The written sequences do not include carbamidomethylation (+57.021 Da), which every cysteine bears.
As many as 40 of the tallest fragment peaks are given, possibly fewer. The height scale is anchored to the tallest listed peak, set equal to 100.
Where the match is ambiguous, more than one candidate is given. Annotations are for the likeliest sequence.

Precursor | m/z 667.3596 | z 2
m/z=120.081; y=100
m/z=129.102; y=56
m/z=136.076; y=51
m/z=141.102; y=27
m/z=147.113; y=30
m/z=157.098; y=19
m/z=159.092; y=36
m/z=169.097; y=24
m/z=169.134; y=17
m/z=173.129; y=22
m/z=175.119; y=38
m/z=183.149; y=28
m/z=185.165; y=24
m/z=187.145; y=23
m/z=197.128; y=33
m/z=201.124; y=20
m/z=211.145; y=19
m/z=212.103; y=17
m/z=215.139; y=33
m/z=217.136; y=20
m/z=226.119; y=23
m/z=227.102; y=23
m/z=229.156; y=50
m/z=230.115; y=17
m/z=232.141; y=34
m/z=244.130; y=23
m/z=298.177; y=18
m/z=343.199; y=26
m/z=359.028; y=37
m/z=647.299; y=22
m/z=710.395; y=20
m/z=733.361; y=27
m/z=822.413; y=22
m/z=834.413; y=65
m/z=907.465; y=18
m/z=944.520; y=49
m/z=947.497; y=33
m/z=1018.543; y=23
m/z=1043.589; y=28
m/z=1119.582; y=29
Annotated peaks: 175.119 (y1 +R), 232.141 (y2 +G), 733.361 (y6), 834.413 (y7 +T), 947.497 (y8 +I), 1018.543 (y9 +A), 1119.582 (y10 +T), 215.139 (b2 +IT), 197.128 (b2-H2O), 298.177 (b3-H2O), 187.145 (a2), 159.092 (imm(W))
Matches: {"ITTAITSWLDGR": "very strong"}
PTMs: none; Formula: C59H96N16O19; Explained intensity: 32%; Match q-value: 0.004; Neutral mass: 1332.705 Da; Peptide ends: one end was not made by the enzyme

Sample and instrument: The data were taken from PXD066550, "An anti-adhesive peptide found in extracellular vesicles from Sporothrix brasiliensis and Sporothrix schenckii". The specimen is from Sporothrix sp. Extracellular vesicles were isolated from two sporotrichosis agents, Sporothrix brasiliensis and Sporothrix schenckii, grown on solid medium, and their protein cargo was characterised by label-free proteomics to find shared and species-specific components. Three biological replicates per species were run, mostly in technical duplicate. enzyme=trypsin. Instrument: Orbitrap Exploris 480, HCD.